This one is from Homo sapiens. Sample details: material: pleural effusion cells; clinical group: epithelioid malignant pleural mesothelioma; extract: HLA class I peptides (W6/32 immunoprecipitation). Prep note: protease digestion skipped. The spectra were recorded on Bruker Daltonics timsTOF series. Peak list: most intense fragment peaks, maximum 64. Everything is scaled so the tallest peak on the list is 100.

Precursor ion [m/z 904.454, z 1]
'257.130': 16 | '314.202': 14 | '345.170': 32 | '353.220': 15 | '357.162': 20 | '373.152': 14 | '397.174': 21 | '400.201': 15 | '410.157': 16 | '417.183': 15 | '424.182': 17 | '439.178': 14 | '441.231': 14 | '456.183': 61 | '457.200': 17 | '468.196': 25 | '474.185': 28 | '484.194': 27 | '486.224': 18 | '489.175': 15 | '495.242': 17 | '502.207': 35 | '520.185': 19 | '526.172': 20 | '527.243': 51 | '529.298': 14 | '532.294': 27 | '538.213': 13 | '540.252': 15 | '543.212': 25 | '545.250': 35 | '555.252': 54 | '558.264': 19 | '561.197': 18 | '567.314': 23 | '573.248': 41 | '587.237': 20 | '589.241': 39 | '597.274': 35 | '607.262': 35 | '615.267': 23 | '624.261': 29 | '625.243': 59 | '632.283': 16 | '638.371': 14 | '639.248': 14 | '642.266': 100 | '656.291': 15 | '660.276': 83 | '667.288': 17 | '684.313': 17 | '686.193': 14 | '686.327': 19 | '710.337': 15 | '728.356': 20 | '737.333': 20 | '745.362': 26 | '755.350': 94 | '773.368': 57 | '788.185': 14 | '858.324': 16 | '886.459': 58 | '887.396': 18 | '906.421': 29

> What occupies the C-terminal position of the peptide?
L/I, leucine or isoleucine.

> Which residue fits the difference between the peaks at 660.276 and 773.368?
The match is leucine or isoleucine (L/I): gap 113.092, residue mass 113.084.

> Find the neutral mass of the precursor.
903.447 Da. Working: subtract the proton mass 1.00728 from the m/z, then multiply by 1.

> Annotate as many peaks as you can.
y5	532.294
b5	502.207
b6	573.248
b7	660.276
b8	773.368
y3-H2O	314.202
b5-H2O	484.194
b6-H2O	555.252
b7-H2O	642.266
b8-H2O	755.350
a6	545.250
a7	632.283
a8	745.362
parent-H2O	886.459

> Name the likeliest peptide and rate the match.
SEGVEASIL (good, 95%)

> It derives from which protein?
Phosphatidylinositol N-acetylglucosaminyltransferase subunit Q (PIGQ, Q9BRB3), residues 193 to 201.

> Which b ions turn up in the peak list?
b5, b6, b7 and b8.

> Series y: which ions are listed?
y5.

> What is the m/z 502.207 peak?
Ion: b5. m/z: 502.207. Corresponds to the first 5 residues (SEGVE), charge 1+.